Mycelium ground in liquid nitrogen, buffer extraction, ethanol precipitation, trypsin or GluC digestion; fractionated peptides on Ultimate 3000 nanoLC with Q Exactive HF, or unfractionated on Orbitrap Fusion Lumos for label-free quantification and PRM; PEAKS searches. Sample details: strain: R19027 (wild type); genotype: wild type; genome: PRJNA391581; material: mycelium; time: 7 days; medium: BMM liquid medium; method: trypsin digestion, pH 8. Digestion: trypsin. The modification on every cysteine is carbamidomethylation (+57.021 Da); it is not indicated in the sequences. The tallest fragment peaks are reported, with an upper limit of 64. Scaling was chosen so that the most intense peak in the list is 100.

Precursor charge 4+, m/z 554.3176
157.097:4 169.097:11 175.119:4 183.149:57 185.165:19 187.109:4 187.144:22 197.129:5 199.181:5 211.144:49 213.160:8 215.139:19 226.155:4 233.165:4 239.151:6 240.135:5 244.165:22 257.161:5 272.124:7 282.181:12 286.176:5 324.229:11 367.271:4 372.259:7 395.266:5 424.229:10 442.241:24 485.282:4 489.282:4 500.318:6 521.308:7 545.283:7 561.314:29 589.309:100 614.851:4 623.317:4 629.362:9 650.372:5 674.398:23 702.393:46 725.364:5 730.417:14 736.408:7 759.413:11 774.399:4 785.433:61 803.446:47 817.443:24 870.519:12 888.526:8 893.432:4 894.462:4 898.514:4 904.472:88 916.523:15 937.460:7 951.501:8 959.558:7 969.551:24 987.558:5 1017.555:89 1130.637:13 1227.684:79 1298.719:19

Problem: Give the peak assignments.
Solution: 244.165 (y2) | 372.259 (y3) | 500.318 (y4) | 629.362 (y5) | 730.417 (y6) | 817.443 (y7) | 904.472 (y8) | 1017.555 (y9) | 1130.637 (y10) | 1227.684 (y11) | 1298.719 (y12) | 442.241 (b4) | 589.309 (b5) | 702.393 (b6) | 803.446 (b7) | 916.523 (b8) | 987.558 (b9) | 226.155 (y2-H2O) | 424.229 (b4-H2O) | 785.433 (b7-H2O) | 898.514 (b8-H2O) | 969.551 (b9-H2O) | 485.282 (b9-H2O++) | 561.314 (a5) | 674.398 (a6) | 888.526 (a8) | 169.097 (internal-AP) | 183.149 (internal-PI-CO) | 187.144 (internal-LT-CO) | 197.129 (internal-LT-H2O) | 211.144 (internal-PI) | 215.139 (internal-LT) | 257.161 (internal-QK) | 282.181 (internal-LAP) | 286.176 (internal-TLA) | 324.229 (internal-PII) | 395.266 (internal-LAPI)

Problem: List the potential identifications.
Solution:
  RPSTFLTLAPIISSTEQKPK: firm

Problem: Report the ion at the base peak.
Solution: The peak at m/z 589.309 is the ion b5, which here means the first 5 residues (RPSTF), charge 1+.

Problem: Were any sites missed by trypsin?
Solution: No missed cleavages.

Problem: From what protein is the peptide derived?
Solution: Uncharacterized protein (SMACR_04977, A0A8S8ZDE1), residues 19 to 38.